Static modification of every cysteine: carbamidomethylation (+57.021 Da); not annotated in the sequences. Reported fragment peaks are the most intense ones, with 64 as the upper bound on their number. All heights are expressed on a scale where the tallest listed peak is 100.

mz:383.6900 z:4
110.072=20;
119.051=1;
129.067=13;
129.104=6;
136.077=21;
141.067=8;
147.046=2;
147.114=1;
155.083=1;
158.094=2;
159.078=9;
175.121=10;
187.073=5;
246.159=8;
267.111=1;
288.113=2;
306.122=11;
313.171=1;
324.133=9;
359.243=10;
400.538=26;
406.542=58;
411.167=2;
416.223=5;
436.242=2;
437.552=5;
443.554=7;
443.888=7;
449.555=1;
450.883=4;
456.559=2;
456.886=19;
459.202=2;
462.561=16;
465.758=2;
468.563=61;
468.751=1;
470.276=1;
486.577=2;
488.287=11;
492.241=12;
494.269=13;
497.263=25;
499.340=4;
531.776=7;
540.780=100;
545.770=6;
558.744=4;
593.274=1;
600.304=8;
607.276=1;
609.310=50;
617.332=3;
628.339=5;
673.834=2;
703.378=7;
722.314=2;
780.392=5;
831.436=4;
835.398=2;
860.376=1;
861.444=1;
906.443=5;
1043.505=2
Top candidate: GAGEHSGRYEELAR
P(correct): 99%
PTMs: none; Molecular formula: C63H98N22O23; Monoisotopic mass: 1530.7175 Da; Explained intensity: 72%; Protein's organism: Homo sapiens; Neutral mass: 1530.731 Da
Matched peaks: 110.072 is H immonium, 129.067 is b(2), 136.077 is Y immonium, 158.094 is a(3), 159.078 is internal GE-28, 175.121 is y(1), 187.073 is internal GE, 246.159 is y(2), 267.111 is internal EH, 306.122 is internal GEH-18, 324.133 is internal GEH, 359.243 is y(3), 406.542 is y(10)^3, 411.167 is internal GEHS, 449.555 is y(11)^3, 468.563 is y(12)^3, 468.751 is y(7)^2, 470.276 is y(4)-18, 488.287 is y(4), 492.241 is y(13)^3, 497.263 is y(8)^2, 531.776 is y(9)-18^2, 540.780 is y(9)^2, 600.304 is y(5)-17, 609.310 is y(10)^2, 617.332 is y(5), 673.834 is y(11)^2, 780.392 is y(6)

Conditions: Sample: Homo sapiens. Acquired with HCD fragmentation.